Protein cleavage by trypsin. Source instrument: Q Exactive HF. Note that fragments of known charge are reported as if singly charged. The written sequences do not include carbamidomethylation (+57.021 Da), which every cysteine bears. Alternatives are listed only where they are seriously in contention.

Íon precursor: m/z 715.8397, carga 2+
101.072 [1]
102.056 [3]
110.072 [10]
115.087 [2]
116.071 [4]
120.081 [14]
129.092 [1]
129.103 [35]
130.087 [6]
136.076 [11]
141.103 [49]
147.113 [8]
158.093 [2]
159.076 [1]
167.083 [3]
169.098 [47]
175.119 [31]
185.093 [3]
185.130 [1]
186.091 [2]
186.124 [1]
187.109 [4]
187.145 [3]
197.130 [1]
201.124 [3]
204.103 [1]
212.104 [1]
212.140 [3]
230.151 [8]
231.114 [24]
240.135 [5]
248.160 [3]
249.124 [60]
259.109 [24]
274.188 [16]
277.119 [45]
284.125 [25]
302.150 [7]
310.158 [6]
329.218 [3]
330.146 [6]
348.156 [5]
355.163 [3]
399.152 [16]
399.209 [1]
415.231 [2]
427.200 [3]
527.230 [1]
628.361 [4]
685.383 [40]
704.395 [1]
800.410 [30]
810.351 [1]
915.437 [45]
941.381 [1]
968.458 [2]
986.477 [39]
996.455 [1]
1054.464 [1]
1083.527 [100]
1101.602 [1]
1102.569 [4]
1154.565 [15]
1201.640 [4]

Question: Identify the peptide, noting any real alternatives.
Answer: {"EFAPADDGK[Biotin]VR": "90%"}

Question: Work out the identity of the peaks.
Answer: 102.056 = a1, 120.081 = F immonium, 141.103 = internal AP-CO, 158.093 = y1-NH3, 169.098 = internal AP, 175.119 = y1, 240.135 = internal APA, 249.124 = a2, 259.109 = b2-H2O, 274.188 = y2, 277.119 = b2, 284.125 = internal PAD, 330.146 = b3-H2O, 348.156 = b3, 355.163 = internal APAD, 399.152 = internal PADD, 427.200 = b4-H2O, 527.230 = internal DGK[Biotin], 628.361 = y3, 685.383 = y4, 800.410 = y5, 810.351 = internal PADDGK[Biotin], 915.437 = y6, 968.458 = y7-H2O, 986.477 = y7, 1083.527 = y8, 1154.565 = y9